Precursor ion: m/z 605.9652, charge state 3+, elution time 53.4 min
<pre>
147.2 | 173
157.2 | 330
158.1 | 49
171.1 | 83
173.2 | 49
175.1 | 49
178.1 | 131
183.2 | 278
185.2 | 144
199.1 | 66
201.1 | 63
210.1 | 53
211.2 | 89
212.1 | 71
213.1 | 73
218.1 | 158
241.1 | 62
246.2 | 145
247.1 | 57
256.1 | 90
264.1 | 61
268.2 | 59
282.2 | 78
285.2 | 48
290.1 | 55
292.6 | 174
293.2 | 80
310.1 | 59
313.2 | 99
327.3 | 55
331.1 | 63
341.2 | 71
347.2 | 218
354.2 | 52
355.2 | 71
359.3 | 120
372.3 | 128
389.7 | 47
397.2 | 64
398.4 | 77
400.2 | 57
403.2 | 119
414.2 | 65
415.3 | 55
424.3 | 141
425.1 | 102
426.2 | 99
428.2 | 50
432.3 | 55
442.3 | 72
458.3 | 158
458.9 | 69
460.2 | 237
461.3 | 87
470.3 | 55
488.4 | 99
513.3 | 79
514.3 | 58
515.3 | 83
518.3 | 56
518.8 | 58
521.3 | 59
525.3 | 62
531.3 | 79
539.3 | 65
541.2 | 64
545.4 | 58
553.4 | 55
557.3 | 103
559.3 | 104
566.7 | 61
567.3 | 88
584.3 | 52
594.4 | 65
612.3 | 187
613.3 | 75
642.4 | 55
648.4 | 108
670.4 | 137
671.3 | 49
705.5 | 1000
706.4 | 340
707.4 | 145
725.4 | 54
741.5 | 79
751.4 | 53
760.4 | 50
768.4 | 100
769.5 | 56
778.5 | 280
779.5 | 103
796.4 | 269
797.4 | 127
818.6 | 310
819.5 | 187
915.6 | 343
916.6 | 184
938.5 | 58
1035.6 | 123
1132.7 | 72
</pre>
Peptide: unassigned

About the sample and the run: enzyme=trypsin. Fragmented using HCD. MS2 resolution: low (0.5 m/z tolerance).